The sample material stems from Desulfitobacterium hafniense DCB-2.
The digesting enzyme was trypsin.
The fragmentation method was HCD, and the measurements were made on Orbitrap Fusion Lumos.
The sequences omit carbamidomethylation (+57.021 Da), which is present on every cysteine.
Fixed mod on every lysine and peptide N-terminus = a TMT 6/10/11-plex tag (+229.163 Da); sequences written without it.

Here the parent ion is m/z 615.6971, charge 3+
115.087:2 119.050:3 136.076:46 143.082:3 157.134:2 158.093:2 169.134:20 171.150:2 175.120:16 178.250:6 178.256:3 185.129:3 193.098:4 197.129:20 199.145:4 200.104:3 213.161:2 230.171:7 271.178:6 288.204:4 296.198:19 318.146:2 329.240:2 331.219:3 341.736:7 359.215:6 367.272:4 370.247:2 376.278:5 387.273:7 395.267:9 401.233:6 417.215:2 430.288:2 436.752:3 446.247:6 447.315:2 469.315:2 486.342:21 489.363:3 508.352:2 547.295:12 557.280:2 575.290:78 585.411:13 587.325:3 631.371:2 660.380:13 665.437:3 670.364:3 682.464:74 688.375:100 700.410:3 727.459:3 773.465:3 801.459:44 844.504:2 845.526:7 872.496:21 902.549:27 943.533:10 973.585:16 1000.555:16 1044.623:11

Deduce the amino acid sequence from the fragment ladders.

For the precursor at m/z 615.6971 in charge state 3+, the neutral mass is 1844.069 Da.

y series (read from the C-terminus; start 19.018, water plus a proton):
y1 175.120: +156.102 = R
y2 288.204: +113.084 = L/I
y3 387.273: +99.069 = V
y4 486.342: +99.069 = V
y5 585.411: +99.069 = V
y6 682.464: +97.053 = P
y7 845.526: +163.062 = Y
y8 902.549: +57.023 = G
y9 973.585: +71.036 = A
y10 1044.623: +71.038 = A
From: last y ion; to: whole peptide (MH+); difference: 800.45 = a gap that this step does not resolve

We read the b series from the N-terminus, starting from a proton (1.007):
b1 359.215: +358.208 = E with the terminal +229.16
b2 446.247: +87.032 = S
b3 575.290: +129.043 = E
b4 688.375: +113.085 = L/I
b5 801.459: +113.084 = L/I
b6 872.496: +71.037 = A
b7 943.533: +71.037 = A
b8 1000.555: +57.022 = G

Match = ESEILAAGYPVVVIR, mass (calc.) = 1844.061 Da. Note that the steps do not separate L from I.

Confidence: 0.99
Fragment assignments: [(115.087, "int(AA-CO)"), (136.076, "Y immonium"), (143.082, "int(AA)"), (157.134, "int(LA-CO)"), (158.093, "y1-NH3"), (169.134, "int(PV-CO)"), (171.150, "int(VV-CO)"), (175.120, "y1"), (185.129, "int(LA)"), (197.129, "int(PV)"), (199.145, "int(VV)"), (200.104, "int(AAG)"), (213.161, "int(VI)"), (230.171, "intact tag"), (271.178, "y2-NH3"), (288.204, "y2"), (296.198, "int(PVV)"), (318.146, "int(GYP)"), (331.219, "a1"), (341.736, "y6^2+"), (359.215, "b1"), (370.247, "y3-NH3"), (387.273, "y3"), (395.267, "int(PVVV)"), (417.215, "int(GYPV)"), (446.247, "b2"), (469.315, "y4-NH3"), (486.342, "y4"), (508.352, "int(PVVVI)"), (547.295, "a3"), (557.280, "b3-H2O"), (575.290, "b3"), (585.411, "y5"), (660.380, "a4"), (665.437, "y6-NH3"), (670.364, "b4-H2O"), (682.464, "y6"), (688.375, "b4"), (773.465, "a5"), (801.459, "b5"), (844.504, "a6"), (845.526, "y7"), (872.496, "b6"), (902.549, "y8"), (943.533, "b7"), (973.585, "y9"), (1000.555, "b8"), (1044.623, "y10")]